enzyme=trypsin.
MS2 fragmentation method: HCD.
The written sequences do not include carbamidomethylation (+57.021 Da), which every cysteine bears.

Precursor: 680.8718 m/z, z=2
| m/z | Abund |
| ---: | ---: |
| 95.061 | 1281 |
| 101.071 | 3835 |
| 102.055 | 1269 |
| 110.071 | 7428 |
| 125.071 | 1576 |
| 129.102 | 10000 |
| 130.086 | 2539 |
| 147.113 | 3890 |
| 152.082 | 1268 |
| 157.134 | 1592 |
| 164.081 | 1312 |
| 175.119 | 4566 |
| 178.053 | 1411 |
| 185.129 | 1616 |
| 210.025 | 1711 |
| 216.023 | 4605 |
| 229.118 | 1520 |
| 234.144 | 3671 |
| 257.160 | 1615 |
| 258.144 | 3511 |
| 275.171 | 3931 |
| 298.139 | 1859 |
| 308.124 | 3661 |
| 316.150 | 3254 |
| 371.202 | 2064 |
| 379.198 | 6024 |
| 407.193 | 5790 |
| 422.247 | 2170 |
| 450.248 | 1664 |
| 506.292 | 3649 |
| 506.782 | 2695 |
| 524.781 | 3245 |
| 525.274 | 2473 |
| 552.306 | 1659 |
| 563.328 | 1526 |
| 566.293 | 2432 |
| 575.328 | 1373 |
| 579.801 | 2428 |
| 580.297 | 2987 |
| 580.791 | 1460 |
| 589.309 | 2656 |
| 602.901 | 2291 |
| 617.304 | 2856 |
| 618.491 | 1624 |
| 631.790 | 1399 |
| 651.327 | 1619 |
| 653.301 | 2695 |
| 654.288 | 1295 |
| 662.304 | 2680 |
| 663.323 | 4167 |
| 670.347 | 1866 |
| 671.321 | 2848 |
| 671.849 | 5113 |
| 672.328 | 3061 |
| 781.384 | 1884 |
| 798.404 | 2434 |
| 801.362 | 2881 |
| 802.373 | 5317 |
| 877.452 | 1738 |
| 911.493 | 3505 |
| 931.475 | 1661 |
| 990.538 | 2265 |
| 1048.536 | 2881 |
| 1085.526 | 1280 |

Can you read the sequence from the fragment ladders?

The precursor appears at m/z 680.8718 with charge 2+; its neutral mass is 1359.729 Da.

y ions, from the C-terminus, starting at water plus a proton (19.018):
y1 147.113: +128.095 = K
y2 234.144: +87.031 = S
y3 371.202: +137.058 = H
y 670.347: +299.145 = a gap that may be L/I + W (this step gives no order)
y 798.404: +128.057 = Q
y 911.493: +113.089 = L/I
y 1048.536: +137.043 = H
Beyond the last y ion, up to the whole peptide (MH+): 312.20 = tentatively R + R

Reading the b ions from the N-terminus, with a proton (1.007) as the start:
b2 185.129: +184.122 = a gap that may be A + L/I (this step gives no order)
b4 450.248: +265.119 = a gap that may be H + Q (this step gives no order)
b5 563.328: +113.080 = L/I
b 877.452: +314.124 = a gap that may be Q + W (this step gives no order)
b 990.538: +113.086 = L/I
Step from the final b ion to the whole peptide (MH+ - H2O): 352.19 = a gap of unknown composition

Joining the ladders at b 185.129 and y 1048.536: 128.08 = Q
Joining the ladders at b 877.452 and y 670.347: 186.06 = a gap that may be A + D, or E + G (this step gives no order)

Sequence with mass gaps: {184.122}QHLQ{186.06}LHSK. L stands for leucine or isoleucine, which have the same mass.

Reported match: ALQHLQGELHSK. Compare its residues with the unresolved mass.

AL accounts for the 184.122 gap (calc. 184.121).
GE accounts for the 186.06 gap (calc. 186.064).
Calculated mass 1359.726 Da; observed 1359.729 Da.

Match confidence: near certain
Assigned peaks: 129.102 (y1-H2O+); 110.071 (imm H); 147.113 (y1+); 101.071 (imm Q); 234.144 (y2+); 911.493 (y8+); 524.781 (y9++); 580.297 (y10-NH3++); 1048.536 (y9+); 130.086 (y1-NH3+); 798.404 (y7+); 579.801 (y10-H2O++); 990.538 (b9+); 371.202 (y3+); 781.384 (y7-NH3+); 670.347 (y6+); 877.452 (b8+); 450.248 (b4+); 185.129 (b2+); 157.134 (a2+); 563.328 (b5+); 102.055 (imm E)